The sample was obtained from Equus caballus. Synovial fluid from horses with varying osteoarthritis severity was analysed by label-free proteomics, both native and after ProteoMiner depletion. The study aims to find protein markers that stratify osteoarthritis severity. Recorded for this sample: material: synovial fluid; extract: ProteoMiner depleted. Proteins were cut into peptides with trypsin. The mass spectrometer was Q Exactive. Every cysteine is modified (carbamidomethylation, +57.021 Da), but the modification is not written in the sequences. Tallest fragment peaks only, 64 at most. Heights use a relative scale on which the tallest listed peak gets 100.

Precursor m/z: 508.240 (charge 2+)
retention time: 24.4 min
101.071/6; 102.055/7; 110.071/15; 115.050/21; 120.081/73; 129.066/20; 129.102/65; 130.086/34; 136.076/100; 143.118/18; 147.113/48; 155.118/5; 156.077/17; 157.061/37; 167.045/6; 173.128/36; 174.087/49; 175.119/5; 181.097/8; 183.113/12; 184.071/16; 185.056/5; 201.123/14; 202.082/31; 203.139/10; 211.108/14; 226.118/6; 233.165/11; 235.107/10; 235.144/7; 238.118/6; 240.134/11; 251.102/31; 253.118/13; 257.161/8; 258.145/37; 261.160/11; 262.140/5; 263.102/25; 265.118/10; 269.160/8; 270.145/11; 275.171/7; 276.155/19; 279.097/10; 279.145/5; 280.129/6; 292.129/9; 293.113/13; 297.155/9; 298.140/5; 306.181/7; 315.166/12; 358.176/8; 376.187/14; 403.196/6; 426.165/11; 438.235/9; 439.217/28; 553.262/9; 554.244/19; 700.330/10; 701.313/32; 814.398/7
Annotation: 147.113 y1, 276.155 y2, 439.217 y3, 554.244 y4, 701.313 y5, 814.398 y6, 202.082 b2, 315.166 b3, 129.102 y1-H2O, 130.086 y1-NH3, 258.145 y2-H2O, 184.071 b2-H2O, 185.056 b2-NH3, 297.155 b3-H2O, 298.140 b3-NH3, 174.087 a2, 173.128 int(SL-CO), 183.113 int(SL-H2O), 201.123 int(SL), 233.165 int(LF-CO), 235.107 int(FD-CO), 251.102 int(DY-CO), 261.160 int(LF), 263.102 int(FD), 265.118 int(YQ(deam)-CO), 279.097 int(DY), 293.113 int(YQ(deam)), 376.187 int(LFD), 426.165 int(FDY), 120.081 imm. F, 136.076 imm. Y
Peptide candidates:
#1 NSLFDYQ(deam)K (confidence 80%)
Measured neutral mass: 1014.465 Da